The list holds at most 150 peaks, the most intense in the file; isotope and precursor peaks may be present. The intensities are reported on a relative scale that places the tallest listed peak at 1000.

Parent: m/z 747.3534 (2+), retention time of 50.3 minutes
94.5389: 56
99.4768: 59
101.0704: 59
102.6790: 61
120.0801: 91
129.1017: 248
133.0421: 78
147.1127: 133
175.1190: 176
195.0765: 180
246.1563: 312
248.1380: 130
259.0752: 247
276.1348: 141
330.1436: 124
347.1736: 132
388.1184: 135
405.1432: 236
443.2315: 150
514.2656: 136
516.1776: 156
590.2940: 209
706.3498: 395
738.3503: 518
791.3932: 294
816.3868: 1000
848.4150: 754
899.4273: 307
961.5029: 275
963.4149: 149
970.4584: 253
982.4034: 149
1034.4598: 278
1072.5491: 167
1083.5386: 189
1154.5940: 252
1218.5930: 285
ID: QM[+15.9949]EQLGPFAEEAK (confidence 0.99)
Modified residues: oxidation on M2
Molecular formula: C64H100N16O23S
Monoisotopic mass: 1492.6868 Da
Precursor error: +3.6 ppm
Cleavages seen: 6 of 12
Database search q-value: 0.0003
Source protein: Uncharacterized protein (TGME49_243460, S8FA25)
Species: Toxoplasma gondii
Fragment assignments:
147.1127: y_1
791.3932: y_7
848.4150: y_8
961.5029: y_9
1218.5930: y_11
405.1432: b_3
129.1017: y_1-H2O
259.0752: b_2-NH3
388.1184: b_3-NH3
516.1776: b_4-NH3
101.0704: a_1
738.3503: p-H2O 2+
120.0801: immonium F

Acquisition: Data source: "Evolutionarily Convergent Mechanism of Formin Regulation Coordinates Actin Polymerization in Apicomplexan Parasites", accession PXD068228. The origin of the sample is Toxoplasma gondii ME49. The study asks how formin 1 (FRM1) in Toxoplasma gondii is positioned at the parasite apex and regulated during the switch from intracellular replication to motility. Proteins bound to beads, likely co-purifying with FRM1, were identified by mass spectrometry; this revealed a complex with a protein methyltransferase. The sample: strain: ME49; extract: in-gel tryptic digest. The proteins had been digested by trypsin. Instrument of acquisition: Orbitrap Eclipse.